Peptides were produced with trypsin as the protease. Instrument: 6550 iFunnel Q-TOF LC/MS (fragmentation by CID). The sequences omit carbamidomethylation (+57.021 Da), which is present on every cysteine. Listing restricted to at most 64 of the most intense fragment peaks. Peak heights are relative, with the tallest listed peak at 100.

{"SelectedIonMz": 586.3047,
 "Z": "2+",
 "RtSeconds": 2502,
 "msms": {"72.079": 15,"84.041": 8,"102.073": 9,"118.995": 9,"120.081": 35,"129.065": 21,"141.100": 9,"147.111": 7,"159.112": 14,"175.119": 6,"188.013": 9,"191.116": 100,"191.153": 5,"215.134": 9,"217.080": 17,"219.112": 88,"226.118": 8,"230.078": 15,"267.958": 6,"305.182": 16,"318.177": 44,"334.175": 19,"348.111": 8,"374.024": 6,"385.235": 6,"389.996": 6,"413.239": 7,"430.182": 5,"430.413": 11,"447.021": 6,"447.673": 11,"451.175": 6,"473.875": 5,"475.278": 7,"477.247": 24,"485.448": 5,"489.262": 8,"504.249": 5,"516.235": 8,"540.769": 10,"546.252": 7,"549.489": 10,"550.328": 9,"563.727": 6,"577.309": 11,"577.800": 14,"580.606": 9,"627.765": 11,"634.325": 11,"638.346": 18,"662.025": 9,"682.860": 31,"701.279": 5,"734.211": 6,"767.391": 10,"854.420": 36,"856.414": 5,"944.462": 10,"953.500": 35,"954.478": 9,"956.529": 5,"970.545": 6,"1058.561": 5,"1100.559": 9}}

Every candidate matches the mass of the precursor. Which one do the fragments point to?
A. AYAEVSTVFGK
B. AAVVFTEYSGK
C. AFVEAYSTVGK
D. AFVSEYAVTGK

Answer: D, AFVSEYAVTGK.

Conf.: 0.99
Assignments: a2 191.116 | b2 219.112 | b3 318.177 | y8 854.420 | imm F 120.081 | y9 953.500 | y9^2 477.247 | int. FVS 334.175 | y6 638.346 | int. SE 217.080 | y3 305.182 | imm V 72.079 | y7 767.391 | y10 1100.559 | b5-H2O 516.235 | y1 147.111 | y5 475.278